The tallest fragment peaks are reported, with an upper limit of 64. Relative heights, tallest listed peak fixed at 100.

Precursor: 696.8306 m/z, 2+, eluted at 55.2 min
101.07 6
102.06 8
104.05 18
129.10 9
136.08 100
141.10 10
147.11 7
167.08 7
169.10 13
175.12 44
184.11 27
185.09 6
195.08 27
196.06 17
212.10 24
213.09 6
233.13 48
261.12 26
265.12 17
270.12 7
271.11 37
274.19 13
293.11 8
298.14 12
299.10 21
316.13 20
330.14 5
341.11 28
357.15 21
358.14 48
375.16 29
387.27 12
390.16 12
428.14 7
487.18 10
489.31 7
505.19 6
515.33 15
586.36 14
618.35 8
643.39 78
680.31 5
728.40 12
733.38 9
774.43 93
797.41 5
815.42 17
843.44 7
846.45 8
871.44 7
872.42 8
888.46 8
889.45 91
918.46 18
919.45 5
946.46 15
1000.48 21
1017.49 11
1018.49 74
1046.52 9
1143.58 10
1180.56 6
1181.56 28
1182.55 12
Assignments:
mz,ion
136.08,Y immonium
774.43,y7
889.45,y8
643.39,y6
1018.49,y9
358.14,b3-NH3
233.13,int PY-CO
175.12,y1
375.16,b3
1181.56,y10
184.11,a2
195.08,b2-NH3
261.12,int PY
212.10,b2
1000.48,y9-H2O
357.15,b3-H2O
104.05,M immonium
265.12,int YE-CO
515.33,y4
586.36,y5
274.19,y2
390.16,int PYE
387.27,y3
487.18,b4-NH3
102.06,E immonium
293.11,int YE
872.42,y8-NH3
505.19,int PYEN[Deamidated]
101.07,Q immonium
Sequence: NPYEN[Deamidated]MGAQLVR
Probability correct: 0.99
Molecular formula: C59H93N17O20S
Precursor mass error: -2.7 ppm
Explained intensity: 70%
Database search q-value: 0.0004
Protein: Chaperonin GroEL (groEL, A0A0K2G9S5)
Observed mass: 1391.647 Da
Residues the ladder does not order: N1-P2

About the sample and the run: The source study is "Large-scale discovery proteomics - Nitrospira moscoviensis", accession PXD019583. Derived from Nitrospira moscoviensis. Sample details: run type: fraction series; strain: M-1; genome: NZ_CP011801.1; material: cells; medium: NOB mineral salts medium with nitrite; setting: membrane bioreactor, steady state; extract: soluble protein fraction, high pH reversed-phase fractionated; fraction: high pH fraction 3. Digestion of the proteins employed trypsin. The peptides were measured on Q Exactive.